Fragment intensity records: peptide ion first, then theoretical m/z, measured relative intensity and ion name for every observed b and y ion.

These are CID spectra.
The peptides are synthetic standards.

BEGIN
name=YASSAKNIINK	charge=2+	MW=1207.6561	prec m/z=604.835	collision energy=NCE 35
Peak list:
235.108(160) = b2
261.156(298) = y2
301.187(15) = y5^2
322.140(49) = b3
365.235(15) = y6^2
374.240(158) = y3
409.172(21) = b4
418.219(25) = b8^2
444.269(133) = y8^2
474.761(15) = b9^2
480.209(84) = b5
487.785(999) = y9^2
523.304(332) = y10^2
531.783(95) = b10^2
608.304(6) = b6
722.347(72) = b7
729.462(249) = y6
800.499(176) = y7
835.431(226) = b8
887.531(165) = y8
948.515(636) = b9
974.563(316) = y9
1045.600(118) = y10
1062.558(261) = b10
END

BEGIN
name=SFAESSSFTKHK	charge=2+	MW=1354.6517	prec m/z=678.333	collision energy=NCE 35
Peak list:
235.108(313) = b2
284.172(349) = y2
306.145(264) = b3
374.211(17) = y6^2
412.267(102) = y3
435.187(157) = b4
461.243(106) = y8^2
513.314(213) = y4
522.219(99) = b5
525.764(217) = y9^2
536.751(5) = b10^2
561.283(940) = y10^2
605.280(215) = b11^2
609.251(69) = b6
634.817(87) = y11^2
660.383(937) = y5
696.284(24) = b7
747.415(319) = y6
834.447(482) = y7
843.352(51) = b8
921.479(999) = y8
944.400(98) = b9
1050.521(309) = y9
1072.495(268) = b10
1121.559(389) = y10
1209.553(44) = b11
END

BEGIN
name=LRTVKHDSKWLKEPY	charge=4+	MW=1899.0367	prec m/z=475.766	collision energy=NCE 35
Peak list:
182.081(165) = y1
186.124(61) = b3^2
200.139(8) = b5^3
235.658(5) = b4^2
245.826(2) = b6^3
270.192(23) = b2
279.134(263) = y2
284.168(3) = b7^3
299.705(82) = b5^2
313.179(35) = b8^3
321.848(5) = y7^3
325.181(8) = y5^2
350.859(3) = y8^3
355.877(267) = b9^3
368.235(61) = b6^2
371.240(76) = b3
389.201(44) = y9^3
417.903(622) = b10^3
418.221(622) = y6^2
425.748(942) = b7^2
434.887(999) = y10^3
455.598(336) = b11^3
469.264(373) = b8^2
470.309(191) = b4
482.269(15) = y7^2
498.296(170) = b12^3
510.609(35) = y12^3
525.785(494) = y8^2
533.312(761) = b9^2
536.271(203) = y4
541.311(432) = b13^3
544.291(23) = y13^3
573.662(582) = b14^3
583.298(216) = y9^2
596.325(87) = y14^3
598.404(698) = b5
626.352(40) = b10^2
649.356(365) = y5
651.828(347) = y10^2
715.875(13) = y11^2
735.462(11) = b6
746.941(31) = b12^2
765.409(70) = y12^2
811.462(30) = b13^2
835.435(170) = y6
850.489(14) = b7
937.521(7) = b8
1050.562(3) = y8
END

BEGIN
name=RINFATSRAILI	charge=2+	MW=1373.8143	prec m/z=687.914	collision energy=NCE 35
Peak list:
245.186(58) = y2
270.192(24) = b2
352.198(4) = b6^2
358.270(11) = y3
384.235(37) = b3
387.248(13) = y7^2
429.307(9) = y4
473.764(410) = b8^2
509.283(151) = b9^2
531.304(67) = b4
553.322(20) = y10^2
565.825(241) = b10^2
585.408(57) = y5
602.341(109) = b5
609.864(47) = y11^2
622.367(999) = b11^2
672.440(78) = y6
703.389(102) = b6
773.488(79) = y7
790.421(68) = b7
844.525(93) = y8
946.522(20) = b8
991.594(83) = y9
1017.559(3) = b9
1105.636(189) = y10
1130.643(14) = b10
1218.720(184) = y11
1243.727(3) = b11
END

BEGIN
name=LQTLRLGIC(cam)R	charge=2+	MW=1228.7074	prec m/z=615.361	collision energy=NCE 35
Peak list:
175.119(252) = y1
242.150(500) = b2
335.150(232) = y2
343.198(274) = b3
363.237(36) = b6^2
387.724(109) = y6^2
444.266(263) = y7^2
448.234(226) = y3
448.290(226) = b8^2
456.282(101) = b4
494.790(381) = y8^2
505.255(999) = y4
528.305(128) = b9^2
558.819(310) = y9^2
618.339(204) = y5
725.467(298) = b6
774.440(70) = y6
782.488(240) = b7
887.524(42) = y7
895.572(705) = b8
988.572(84) = y8
1055.603(695) = b9
1116.631(7) = y9
END

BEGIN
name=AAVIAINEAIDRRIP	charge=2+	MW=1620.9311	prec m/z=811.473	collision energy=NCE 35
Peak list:
229.155(1) = y2
242.150(32) = b3
355.234(58) = b4
385.256(110) = y3
420.756(35) = y7^2
426.271(218) = b5
485.277(14) = y8^2
539.355(106) = b6
541.357(999) = y4
542.299(219) = y9^2
598.841(27) = y10^2
619.349(11) = b12^2
634.359(33) = y11^2
653.398(40) = b7
656.384(36) = y5
690.902(36) = y12^2
697.399(782) = b13^2
740.436(321) = y13^2
753.941(202) = b14^2
775.954(26) = y14^2
782.441(114) = b8
840.505(78) = y7
853.478(126) = b9
966.562(90) = b10
969.548(18) = y8
1081.589(100) = b11
1083.591(22) = y9
1196.675(9) = y10
1237.690(49) = b12
1267.712(11) = y11
1380.796(3) = y12
1393.791(2) = b13
END